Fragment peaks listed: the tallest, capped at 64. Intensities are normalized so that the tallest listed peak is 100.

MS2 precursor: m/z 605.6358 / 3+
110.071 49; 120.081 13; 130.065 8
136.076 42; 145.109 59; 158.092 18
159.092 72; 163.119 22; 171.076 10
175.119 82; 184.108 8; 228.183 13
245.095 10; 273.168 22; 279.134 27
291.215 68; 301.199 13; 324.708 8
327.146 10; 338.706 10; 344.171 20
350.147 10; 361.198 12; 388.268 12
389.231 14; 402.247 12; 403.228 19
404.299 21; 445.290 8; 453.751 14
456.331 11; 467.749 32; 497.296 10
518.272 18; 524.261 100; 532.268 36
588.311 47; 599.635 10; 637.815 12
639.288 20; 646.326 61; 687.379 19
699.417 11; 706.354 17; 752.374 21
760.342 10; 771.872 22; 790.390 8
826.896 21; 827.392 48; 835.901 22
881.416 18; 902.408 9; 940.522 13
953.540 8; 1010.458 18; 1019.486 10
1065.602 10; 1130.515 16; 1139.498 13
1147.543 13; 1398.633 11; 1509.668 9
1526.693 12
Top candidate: (itraq4)-QMK(itraq4)EEELDYWR, firm
Share of listed intensity explained: 53% | Cleavages seen: 10 of 10 | From protein: Cilia- and flagella- associated protein 210 (Cfap210, A0JLY1) | Protein positions: 442-452 | Observed mass: 1813.886 Da | Residues the ladder does not order: none
Ions assigned: imm(Y) 136.076, intact tag 145.109, y(1)-NH3 158.092, imm(W) 159.092, y(1) 175.119, b(1) 273.168, b(3)^2+ 338.706, y(2)-NH3 344.171, YW internal 350.147, y(2) 361.198, K(itraq4)E internal 402.247, b(4)^2+ 403.228, b(5)^2+ 467.749, y(3) 524.261, b(6)^2+ 532.268, parent-H2O^3+ 599.635, b(8)-NH3^2+ 637.815, y(4) 639.288, b(8)^2+ 646.326, y(9)^2+ 706.354, y(5) 752.374, y(10)^2+ 771.872, y(6) 881.416, y(7) 1010.458, y(8) 1139.498

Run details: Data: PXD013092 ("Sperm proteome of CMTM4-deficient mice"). Sample origin: Mus musculus. enzyme=trypsin. Instrument for these spectra: Q Exactive.